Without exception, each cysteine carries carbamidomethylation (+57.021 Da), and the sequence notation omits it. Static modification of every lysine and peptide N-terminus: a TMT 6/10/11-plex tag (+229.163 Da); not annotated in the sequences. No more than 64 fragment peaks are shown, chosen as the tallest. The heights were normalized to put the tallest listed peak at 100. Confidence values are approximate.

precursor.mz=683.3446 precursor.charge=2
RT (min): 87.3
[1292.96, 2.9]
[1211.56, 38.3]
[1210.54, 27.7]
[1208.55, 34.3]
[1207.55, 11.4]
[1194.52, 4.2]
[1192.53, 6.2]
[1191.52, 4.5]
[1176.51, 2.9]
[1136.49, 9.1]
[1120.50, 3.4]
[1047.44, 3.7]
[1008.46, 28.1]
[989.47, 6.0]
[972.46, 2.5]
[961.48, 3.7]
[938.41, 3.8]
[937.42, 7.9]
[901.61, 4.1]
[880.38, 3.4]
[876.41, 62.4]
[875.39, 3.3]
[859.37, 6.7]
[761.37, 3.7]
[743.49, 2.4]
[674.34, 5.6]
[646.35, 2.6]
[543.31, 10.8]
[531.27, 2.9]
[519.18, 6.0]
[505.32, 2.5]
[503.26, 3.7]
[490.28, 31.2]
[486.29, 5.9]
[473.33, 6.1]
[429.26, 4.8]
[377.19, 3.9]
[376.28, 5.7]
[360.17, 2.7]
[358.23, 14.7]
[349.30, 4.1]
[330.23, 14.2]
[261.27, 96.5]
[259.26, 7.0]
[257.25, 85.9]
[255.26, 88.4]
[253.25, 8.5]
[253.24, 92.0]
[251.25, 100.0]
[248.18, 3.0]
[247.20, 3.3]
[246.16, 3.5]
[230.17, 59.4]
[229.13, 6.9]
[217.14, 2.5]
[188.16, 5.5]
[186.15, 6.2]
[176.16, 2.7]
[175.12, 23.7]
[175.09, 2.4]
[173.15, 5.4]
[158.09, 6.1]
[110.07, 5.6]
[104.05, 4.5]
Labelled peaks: 175.12 is y1, 246.16 is y2, 377.19 is y3, 490.28 is y4, 937.42 is y9, 1008.46 is y10, 358.23 is b1, 429.26 is b2, 486.29 is b3, 543.31 is b4, 674.34 is b5, 761.37 is b6, 876.41 is b7, 158.09 is y1-NH3, 229.13 is y2-NH3, 360.17 is y3-NH3, 859.37 is b7-NH3, 972.46 is b8-NH3, 330.23 is a1, 104.05 is imm M, 230.17 is tag ion
Proposed sequence: QAGGMSDIMAR (0.99)
Chemical formula: C52[13C]4H97N16[15N]O18S2
Calculated monoisotopic mass: 1364.6743 Da
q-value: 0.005
Organism: Mytilus galloprovincialis

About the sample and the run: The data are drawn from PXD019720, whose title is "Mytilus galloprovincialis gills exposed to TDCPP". Source organism: Mytilus galloprovincialis. Experimental condition: run type: fraction series; material: gills; mixed conditions: control, solvent control (acetone) and TDCPP 10 µg/L at 7 and 28 days; extract: high pH reversed-phase peptide fraction; fraction: fraction 4. For digestion, trypsin was used. Note that the instrument was LTQ Orbitrap Elite.